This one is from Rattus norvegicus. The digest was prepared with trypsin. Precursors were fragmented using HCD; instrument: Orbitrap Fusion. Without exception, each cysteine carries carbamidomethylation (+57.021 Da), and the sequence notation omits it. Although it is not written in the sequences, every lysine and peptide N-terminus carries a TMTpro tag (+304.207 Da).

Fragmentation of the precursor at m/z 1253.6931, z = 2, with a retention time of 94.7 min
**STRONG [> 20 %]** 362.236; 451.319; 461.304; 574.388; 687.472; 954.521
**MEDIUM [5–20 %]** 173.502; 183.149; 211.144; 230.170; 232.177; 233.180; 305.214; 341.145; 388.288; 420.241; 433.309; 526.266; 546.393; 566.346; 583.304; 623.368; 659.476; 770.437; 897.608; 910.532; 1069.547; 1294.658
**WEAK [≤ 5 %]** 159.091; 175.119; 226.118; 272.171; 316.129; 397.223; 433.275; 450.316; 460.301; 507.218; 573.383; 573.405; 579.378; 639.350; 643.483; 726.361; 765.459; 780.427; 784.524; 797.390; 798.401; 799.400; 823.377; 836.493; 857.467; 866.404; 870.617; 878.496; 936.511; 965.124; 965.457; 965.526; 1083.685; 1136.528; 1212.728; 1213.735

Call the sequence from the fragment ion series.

The uncharged mass of the precursor at m/z 1253.6931 (2+) is 2505.372 Da.

From a start of water plus a proton (19.018), the y ions read from the C-terminal end:
y1 451.319: +432.301 = K(+304.21)
y2 566.346: +115.027 = D
y3 623.368: +57.022 = G
y4 770.437: +147.069 = F
y5 857.467: +87.030 = S
y6 954.521: +97.054 = P
y7 1069.547: +115.026 = D
y9 1294.658: +225.111 = maybe P + Q; order not shown
The whole peptide (MH+) lies 1211.72 above the last y ion, matching an open gap

b ladder (N-terminus first), start = proton (1.007):
b1 362.236: +361.229 = G with the terminal +304.21
b2 461.304: +99.068 = V
b3 574.388: +113.084 = L/I
b4 687.472: +113.084 = L/I
b5 784.524: +97.052 = P
b6 897.608: +113.084 = L/I
b7 1083.685: +186.077 = W
b8 1212.728: +129.043 = E

The steps fix GVLLPLWE[225.111]DPSFGDK, where a mass stands for residues that they leave open. Read L as L or I.

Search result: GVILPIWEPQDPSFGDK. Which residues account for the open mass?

PQ weighs 225.111, for the gap of 225.111.
Total: 2505.376 Da calculated, 2505.372 Da from the precursor.

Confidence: high, 99%
Peak identities: 159.091 = imm W; 183.149 = LP-28 internal; 211.144 = LP internal; 226.118 = PQ internal; 305.214 = cleaved tag; 316.129 = WE internal; 341.145 = PQD internal; 362.236 = b1; 397.223 = PIW internal; 433.309 = a2; 451.319 = y1; 461.304 = b2; 526.266 = PIWE internal; 546.393 = a3; 566.346 = y2; 574.388 = b3; 623.368 = y3; 659.476 = a4; 687.472 = b4; 770.437 = y4; 784.524 = b5; 857.467 = y5; 897.608 = b6; 936.511 = y6-18; 954.521 = y6; 1069.547 = y7; 1083.685 = b7; 1212.728 = b8; 1213.735 = b8+i; 1294.658 = y9